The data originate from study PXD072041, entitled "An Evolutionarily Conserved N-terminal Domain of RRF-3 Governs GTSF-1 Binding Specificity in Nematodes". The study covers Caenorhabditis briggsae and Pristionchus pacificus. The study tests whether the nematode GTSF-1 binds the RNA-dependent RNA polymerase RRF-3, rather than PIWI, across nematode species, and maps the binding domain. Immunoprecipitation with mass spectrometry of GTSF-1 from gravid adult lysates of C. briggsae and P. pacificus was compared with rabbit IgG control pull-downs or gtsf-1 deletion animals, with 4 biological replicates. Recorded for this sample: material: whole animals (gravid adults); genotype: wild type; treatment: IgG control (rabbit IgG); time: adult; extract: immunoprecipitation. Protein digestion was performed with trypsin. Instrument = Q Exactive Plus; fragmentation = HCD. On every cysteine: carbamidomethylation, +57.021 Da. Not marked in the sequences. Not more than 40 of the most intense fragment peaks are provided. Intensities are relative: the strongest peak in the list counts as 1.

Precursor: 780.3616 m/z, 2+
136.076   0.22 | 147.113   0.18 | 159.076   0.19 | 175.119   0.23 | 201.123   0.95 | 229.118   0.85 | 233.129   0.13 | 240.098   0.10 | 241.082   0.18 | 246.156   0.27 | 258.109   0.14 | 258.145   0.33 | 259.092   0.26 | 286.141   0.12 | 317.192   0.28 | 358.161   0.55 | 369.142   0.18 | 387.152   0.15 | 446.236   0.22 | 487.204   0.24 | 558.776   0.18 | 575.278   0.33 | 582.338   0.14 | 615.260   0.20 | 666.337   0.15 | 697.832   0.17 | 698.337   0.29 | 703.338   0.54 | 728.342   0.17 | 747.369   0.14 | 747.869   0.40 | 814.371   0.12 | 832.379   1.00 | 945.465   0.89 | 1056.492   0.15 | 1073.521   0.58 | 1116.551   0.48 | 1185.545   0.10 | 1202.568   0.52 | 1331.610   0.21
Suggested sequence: DLEEQLEQEEAAR
Posterior probability: 0.99
Modifications: none
Chemical formula: C63H102N18O28
Theoretical neutral mass: 1558.7111 Da
Bond coverage: 11 of 12
Stretches of unproven order: D1-L2
Annotated peaks: {"175.119": "y1", "246.156": "y2", "317.192": "y3", "446.236": "y4", "575.278": "y5", "703.338": "y6", "832.379": "y7", "945.465": "y8", "1073.521": "y9", "1202.568": "y10", "1331.610": "y11", "229.118": "b2", "358.161": "b3", "487.204": "b4", "615.260": "b5", "728.342": "b6", "814.371": "y7-H2O", "1056.492": "y9-NH3", "1185.545": "y10-NH3", "201.123": "a2", "240.098": "int(EQ-H2O)", "241.082": "int(EE-H2O)", "258.109": "int(EQ)", "259.092": "int(EE)", "369.142": "int(EEQ-H2O)", "387.152": "int(EEQ)"}